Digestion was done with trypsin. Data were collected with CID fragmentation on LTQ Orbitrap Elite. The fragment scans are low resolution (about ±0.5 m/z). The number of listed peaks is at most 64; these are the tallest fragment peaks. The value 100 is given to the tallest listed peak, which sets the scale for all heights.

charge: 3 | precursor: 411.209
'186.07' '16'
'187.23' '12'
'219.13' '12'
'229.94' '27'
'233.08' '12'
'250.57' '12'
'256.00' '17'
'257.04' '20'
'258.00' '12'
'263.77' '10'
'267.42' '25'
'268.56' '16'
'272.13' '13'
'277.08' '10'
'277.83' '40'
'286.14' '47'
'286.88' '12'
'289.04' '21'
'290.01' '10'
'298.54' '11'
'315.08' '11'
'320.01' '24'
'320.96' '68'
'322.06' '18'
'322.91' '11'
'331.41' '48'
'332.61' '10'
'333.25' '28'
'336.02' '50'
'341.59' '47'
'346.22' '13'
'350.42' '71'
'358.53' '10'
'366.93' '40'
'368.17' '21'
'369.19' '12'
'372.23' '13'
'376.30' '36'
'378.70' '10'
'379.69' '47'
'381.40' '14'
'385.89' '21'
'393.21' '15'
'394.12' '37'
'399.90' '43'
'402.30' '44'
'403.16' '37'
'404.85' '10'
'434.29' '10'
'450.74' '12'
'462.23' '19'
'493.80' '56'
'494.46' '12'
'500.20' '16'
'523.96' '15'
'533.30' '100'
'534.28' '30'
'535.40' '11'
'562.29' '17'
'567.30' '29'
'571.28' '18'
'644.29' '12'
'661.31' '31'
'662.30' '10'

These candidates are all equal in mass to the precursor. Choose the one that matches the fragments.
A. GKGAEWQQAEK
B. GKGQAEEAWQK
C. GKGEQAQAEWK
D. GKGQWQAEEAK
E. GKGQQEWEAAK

Answer: C

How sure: 0.99
Annotation:
  333.25 y2
  462.23 y3
  533.30 y4
  661.31 y5
  331.41 y5++
  366.93 y6++
  523.96 y9++
  186.07 b2
  372.23 b4
  500.20 b5
  571.28 b6
  286.14 b6++
  350.42 b7++
  385.89 b8++
  534.28 y4 isotope
  662.30 y5 isotope